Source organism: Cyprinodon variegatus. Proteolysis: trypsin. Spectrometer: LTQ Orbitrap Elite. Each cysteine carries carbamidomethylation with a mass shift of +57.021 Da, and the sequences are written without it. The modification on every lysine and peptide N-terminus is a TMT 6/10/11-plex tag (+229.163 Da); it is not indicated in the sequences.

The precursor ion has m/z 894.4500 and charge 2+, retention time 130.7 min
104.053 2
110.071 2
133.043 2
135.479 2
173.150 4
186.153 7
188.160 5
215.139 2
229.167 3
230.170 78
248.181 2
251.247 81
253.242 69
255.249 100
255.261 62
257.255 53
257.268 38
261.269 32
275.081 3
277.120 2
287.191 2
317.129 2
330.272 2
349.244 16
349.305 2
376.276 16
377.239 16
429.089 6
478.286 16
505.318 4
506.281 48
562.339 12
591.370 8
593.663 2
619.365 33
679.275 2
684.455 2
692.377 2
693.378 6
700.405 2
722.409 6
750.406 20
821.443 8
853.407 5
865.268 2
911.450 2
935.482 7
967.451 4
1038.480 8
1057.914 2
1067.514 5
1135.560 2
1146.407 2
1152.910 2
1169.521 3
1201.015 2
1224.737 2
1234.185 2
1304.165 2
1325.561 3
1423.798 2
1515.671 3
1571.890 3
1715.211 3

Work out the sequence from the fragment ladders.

The 2+ precursor at m/z 894.4500 corresponds to a neutral mass of 1786.885 Da.

y ions, from the C-terminus, starting at water plus a proton (19.018):
y1 376.276: +357.258 = K(+229.16)
y2 505.318: +129.042 = E
y3 562.339: +57.021 = G
y4 693.378: +131.039 = M
y5 853.407: +160.029 = C(+57.02)
y6 967.451: +114.044 = N
y7 1038.480: +71.029 = A
y8 1169.521: +131.041 = M
Step from the last y ion to MH+: 618.37 = unidentified residues

We read the b series from the N-terminus, starting from a proton (1.007):
b1 377.239: +376.232 = F with the terminal +229.16
b2 506.281: +129.042 = E
b3 619.365: +113.084 = L/I
b4 750.406: +131.041 = M
b5 821.443: +71.037 = A
b6 935.482: +114.039 = N

Peptide: FELMANCMGEK | calculated mass: 1786.882 Da. The masses do not tell L from I, so that choice is not read from the ladders.

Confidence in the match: 99%
Annotation: 104.053: immonium M, 133.043: immonium C(cam), 230.170: tag ion, 317.129: internal MAN, 349.244: a1, 376.276: y1, 377.239: b1, 478.286: a2, 505.318: y2, 506.281: b2, 562.339: y3, 591.370: a3, 619.365: b3, 693.378: y4, 722.409: a4, 750.406: b4, 821.443: b5, 853.407: y5, 935.482: b6, 967.451: y6, 1038.480: y7, 1169.521: y8